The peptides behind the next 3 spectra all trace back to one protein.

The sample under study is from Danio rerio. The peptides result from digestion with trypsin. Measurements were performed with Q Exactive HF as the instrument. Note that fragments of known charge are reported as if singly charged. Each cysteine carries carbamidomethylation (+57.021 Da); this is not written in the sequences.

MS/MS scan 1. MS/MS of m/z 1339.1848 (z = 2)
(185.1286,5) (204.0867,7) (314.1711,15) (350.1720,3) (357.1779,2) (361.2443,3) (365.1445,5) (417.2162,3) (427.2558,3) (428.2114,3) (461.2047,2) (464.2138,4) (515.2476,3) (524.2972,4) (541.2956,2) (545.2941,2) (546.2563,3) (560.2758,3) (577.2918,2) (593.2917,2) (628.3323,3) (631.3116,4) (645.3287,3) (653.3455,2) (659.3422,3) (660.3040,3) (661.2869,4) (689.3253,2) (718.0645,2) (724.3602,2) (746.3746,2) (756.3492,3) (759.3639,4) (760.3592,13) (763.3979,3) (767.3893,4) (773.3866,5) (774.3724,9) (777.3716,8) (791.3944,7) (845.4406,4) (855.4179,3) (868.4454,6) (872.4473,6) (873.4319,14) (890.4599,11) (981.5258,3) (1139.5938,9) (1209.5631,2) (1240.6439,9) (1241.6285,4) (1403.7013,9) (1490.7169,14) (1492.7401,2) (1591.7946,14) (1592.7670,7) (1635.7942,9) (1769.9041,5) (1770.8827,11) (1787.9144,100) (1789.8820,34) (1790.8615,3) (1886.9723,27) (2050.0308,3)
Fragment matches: 185.13 is b2; 314.17 is b3; 350.17 is int SYV; 357.18 is int ELN; 361.24 is y3; 365.14 is int NSY; 427.26 is b4; 428.21 is int AELN; 464.21 is int NSYV; 541.30 is b5; 628.33 is b6; 653.35 is y5; 763.40 is a7; 767.39 is y6; 773.39 is b7-H2O; 774.37 is b7-NH3; 791.39 is b7; 868.45 is y7; 872.45 is b8-H2O; 873.43 is b8-NH3; 890.46 is b8; 981.53 is y8; 1139.59 is y10; 1240.64 is y11; 1403.70 is y12; 1490.72 is y13; 1591.79 is y14; 1769.90 is y16-H2O; 1770.88 is y16-NH3; 1787.91 is y16; 1886.97 is y17; 2050.03 is y18
Candidate: LAELNSYVPVTSYTGTLTNEYLTK (99%)

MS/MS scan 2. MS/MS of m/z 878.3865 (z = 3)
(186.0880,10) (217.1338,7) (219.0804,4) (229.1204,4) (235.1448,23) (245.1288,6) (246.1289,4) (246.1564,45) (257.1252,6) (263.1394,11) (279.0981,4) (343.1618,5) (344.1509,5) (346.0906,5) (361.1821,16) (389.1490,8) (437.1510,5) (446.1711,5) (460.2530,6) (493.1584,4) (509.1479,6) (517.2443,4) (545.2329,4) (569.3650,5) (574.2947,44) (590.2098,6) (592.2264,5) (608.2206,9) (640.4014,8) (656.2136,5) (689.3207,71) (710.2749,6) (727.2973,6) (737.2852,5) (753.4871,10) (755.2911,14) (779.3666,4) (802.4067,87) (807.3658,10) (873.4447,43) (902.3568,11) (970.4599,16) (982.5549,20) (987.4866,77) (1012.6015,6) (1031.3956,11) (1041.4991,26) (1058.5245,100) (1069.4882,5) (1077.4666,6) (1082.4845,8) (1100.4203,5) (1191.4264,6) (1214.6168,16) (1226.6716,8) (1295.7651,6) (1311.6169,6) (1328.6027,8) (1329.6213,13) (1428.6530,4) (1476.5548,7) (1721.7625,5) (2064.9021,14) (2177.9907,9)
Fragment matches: 186.09 is int AN; 229.12 is int LD; 235.14 is a2; 245.13 is b2-H2O; 246.16 is y2; 257.13 is int ANA; 263.14 is b2; 279.10 is int YD; 343.16 is int LDN; 346.09 is int DDD; 361.18 is y3; 389.15 is int CLD; 437.15 is int FEC; 446.17 is int CLDG; 460.25 is y4; 493.16 is int DDDF; 574.29 is y5; 590.21 is b5-H2O; 608.22 is b5; 689.32 is y6; 727.30 is a6; 737.29 is b6-H2O; 755.29 is b6; 802.41 is y7; 873.44 is y8; 902.36 is b7; 970.46 is y9-NH3; 987.49 is y9; 1031.40 is b8; 1041.50 is y10-NH3; 1058.52 is y10; 1191.43 is b9; 1214.62 is y12; 1311.62 is y13-H2O; 1476.55 is b12
Candidate: VYDDDFFECLDGVANALDNVDAR (99%)

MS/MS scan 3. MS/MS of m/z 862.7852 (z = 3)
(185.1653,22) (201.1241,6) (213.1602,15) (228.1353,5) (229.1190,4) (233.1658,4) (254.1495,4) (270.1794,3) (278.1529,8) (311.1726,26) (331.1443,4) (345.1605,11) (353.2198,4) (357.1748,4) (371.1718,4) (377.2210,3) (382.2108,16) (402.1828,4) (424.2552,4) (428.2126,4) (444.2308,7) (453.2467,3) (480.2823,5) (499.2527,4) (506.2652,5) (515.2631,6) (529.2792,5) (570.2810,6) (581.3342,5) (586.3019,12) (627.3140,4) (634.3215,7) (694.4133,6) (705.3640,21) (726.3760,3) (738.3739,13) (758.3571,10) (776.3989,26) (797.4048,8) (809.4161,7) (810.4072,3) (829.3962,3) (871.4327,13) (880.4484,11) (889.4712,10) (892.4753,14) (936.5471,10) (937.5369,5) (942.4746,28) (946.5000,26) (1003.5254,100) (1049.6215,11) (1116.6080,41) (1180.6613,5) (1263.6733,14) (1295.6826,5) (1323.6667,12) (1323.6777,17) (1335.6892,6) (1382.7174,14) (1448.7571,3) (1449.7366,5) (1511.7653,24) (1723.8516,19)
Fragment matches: 201.12 is int DL-CO; 228.14 is int IGG; 229.12 is int DL; 278.15 is y2; 311.17 is int PVN; 331.14 is int ACV; 345.16 is b3; 357.17 is int QEV; 377.22 is y3; 382.21 is int APVN; 402.18 is int ACVA; 428.21 is int AQEV; 444.23 is b4; 506.27 is y4; 515.26 is b5; 529.28 is int PVNAF; 586.30 is b6; 634.32 is y5; 705.36 is y6; 758.36 is b8; 776.40 is y7; 871.43 is b9; 889.47 is y8; 942.47 is b10; 946.50 is y9; 1003.53 is y10; 1116.61 is y11; 1263.67 is y12; 1295.68 is a14; 1323.68 is b14; 1448.76 is y14
Candidate: LACVAAGDLAPVNAFIGGLAAQEVMK (99%)

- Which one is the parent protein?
  E1 ubiquitin-activating enzyme (uba1, A0A8M2B975).

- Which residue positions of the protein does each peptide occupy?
  LAELNSYVPVTSYTGTLTNEYLTK (135-158), LACVAAGDLAPVNAFIGGLAAQEVMK (386-411), VYDDDFFECLDGVANALDNVDAR (559-581).

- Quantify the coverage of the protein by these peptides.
  Sequence coverage: 73/1058 residues, 7%.